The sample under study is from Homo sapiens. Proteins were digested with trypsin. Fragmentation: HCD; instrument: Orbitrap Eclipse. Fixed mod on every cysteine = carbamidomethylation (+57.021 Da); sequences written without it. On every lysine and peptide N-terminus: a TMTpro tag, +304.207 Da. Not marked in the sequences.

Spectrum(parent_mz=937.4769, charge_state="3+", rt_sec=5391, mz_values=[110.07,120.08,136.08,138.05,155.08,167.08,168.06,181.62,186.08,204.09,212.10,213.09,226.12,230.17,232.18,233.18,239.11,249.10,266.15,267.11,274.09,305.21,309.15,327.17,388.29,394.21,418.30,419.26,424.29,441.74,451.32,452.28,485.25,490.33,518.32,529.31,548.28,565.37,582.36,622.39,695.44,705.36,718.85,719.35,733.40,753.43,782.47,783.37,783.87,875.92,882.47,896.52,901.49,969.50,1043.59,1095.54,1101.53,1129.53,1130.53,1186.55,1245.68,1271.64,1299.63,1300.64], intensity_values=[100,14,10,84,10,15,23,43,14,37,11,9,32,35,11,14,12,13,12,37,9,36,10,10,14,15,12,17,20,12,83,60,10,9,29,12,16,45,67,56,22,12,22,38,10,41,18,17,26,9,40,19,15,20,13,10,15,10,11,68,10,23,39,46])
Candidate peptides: {"FLGMESCGIHETTFNSIMK": 0.99}
Modified residues: only the fixed ones; Calculated mass: 2809.4098 Da; Precursor error: -0.3 ppm; Bond coverage: 17 of 18; Termini: one end was not made by the enzyme; Order taken from the database: none
Ion assignments: Imm-H (110.07) | y1 (451.32) | b8 (1186.55) | y2 (582.36) | b1 (452.28) | b3 (622.39) | b9 M+1 (1300.64) | b2 (565.37) | b4 (753.43) | b5 (882.47) | b9 (1299.63) | b10++ M+1 (719.35) | internal-HE (267.11) | cleaved tag (305.21) | b11++ M+1 (783.87) | a9 (1271.64) | b10++ (718.85) | y3 (695.44) | a1 (424.29) | b6 (969.50) | y5 (896.52) | y4 (782.47) | b11++ (783.37) | a7 (1101.53) | Imm-F (120.08) | y6 (1043.59) | internal-HE-H2O (249.10) | internal-HE-CO (239.11) | b7 M+1 (1130.53) | b7 (1129.53) | y8 (1245.68)